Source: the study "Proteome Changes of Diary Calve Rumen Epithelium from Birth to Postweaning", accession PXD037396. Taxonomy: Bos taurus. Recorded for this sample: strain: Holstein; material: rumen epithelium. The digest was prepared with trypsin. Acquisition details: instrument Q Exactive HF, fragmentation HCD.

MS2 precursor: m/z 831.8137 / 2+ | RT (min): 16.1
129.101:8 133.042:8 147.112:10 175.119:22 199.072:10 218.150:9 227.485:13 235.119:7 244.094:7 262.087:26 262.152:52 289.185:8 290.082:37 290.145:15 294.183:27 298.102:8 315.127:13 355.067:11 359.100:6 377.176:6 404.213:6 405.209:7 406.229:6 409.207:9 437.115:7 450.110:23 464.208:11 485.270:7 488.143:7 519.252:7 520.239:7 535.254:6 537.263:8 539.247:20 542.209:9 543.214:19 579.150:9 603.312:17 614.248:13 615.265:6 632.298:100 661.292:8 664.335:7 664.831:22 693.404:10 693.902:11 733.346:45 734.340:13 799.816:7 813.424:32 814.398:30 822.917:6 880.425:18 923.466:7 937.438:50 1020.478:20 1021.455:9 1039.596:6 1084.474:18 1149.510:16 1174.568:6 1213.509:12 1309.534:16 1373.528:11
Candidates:
#1 C(cam)EC(cam)EM(ox)GFTPASDSR (confident, 99%)
Modifications: carbamidomethylation on C1, carbamidomethylation on C3 and oxidation on M5
Formula: C64H99N19O27S3
Bond coverage: 12 of 13
Species: Bos taurus
Neutral mass: 1661.613 Da
Order not fixed by the main ion series: C1-E2
Assigned peaks:
632.298 → y6
262.152 → y2
937.438 → y9
733.346 → y7
290.082 → b2
262.087 → a2
450.110 → b3
175.119 → y1
1020.478 → y10-CH4SO
1084.474 → y10
880.425 → y8
1149.510 → y11-CH4SO
1213.509 → y11
1373.528 → y12
464.208 → y4
579.150 → b4
133.042 → a1
799.816 → prec-CH4SO++
437.115 → C(cam)EM(ox) internal
615.265 → y6-NH3
377.176 → y3
535.254 → y5